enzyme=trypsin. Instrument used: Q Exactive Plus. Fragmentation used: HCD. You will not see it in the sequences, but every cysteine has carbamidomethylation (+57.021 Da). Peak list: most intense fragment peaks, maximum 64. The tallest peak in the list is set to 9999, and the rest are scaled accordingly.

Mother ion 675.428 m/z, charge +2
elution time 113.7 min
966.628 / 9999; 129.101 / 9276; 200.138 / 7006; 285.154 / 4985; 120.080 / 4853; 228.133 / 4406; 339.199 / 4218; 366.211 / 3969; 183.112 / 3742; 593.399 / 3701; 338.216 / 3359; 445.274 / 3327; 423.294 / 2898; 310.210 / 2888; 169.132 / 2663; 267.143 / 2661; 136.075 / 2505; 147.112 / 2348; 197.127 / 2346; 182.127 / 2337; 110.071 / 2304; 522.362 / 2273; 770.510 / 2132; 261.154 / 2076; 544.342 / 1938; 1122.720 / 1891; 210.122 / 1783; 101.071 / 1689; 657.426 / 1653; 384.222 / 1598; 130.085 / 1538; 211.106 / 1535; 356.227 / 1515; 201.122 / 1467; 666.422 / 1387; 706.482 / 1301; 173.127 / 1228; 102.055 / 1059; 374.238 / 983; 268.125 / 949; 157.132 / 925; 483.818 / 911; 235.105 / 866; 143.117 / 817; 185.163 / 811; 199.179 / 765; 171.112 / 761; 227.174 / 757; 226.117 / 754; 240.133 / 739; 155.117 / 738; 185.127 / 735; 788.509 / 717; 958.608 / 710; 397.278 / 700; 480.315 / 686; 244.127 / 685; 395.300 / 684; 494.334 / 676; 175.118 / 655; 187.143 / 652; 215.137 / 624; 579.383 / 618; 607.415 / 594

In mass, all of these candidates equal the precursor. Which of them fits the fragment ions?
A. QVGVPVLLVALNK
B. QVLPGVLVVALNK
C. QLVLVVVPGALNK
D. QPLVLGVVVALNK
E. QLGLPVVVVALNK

Option A: QVGVPVLLVALNK. Matched b and y ions per candidate: 13 for A, 7 for B, 4 for C, 7 for D and 5 for E.

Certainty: confident
Peaks accounted for: 101.071 a1; 129.101 y1-18; 130.085 y1-17; 143.117 internal-VA-28; 147.112 y1; 157.132 internal-AL-28; 169.132 internal-VP-28; 171.112 internal-VA; 185.127 internal-AL; 197.127 internal-VP; 199.179 internal-LL-28; 200.138 a2; 210.122 b2-18; 211.106 b2-17; 227.174 internal-LL; 228.133 b2; 244.127 y2-17; 261.154 y2; 267.143 b3-18; 268.125 b3-17; 285.154 b3; 310.210 internal-PVL; 356.227 y3-18; 366.211 b4-18; 374.238 y3; 384.222 b4; 397.278 internal-LLVA; 423.294 internal-PVLL; 445.274 y4; 483.818 y9^2; 522.362 internal-PVLLV; 544.342 y5; 593.399 internal-PVLLVA; 657.426 y6; 666.422 parent-18^2; 770.510 y7; 958.608 b10-18; 966.628 y9; 1122.720 y11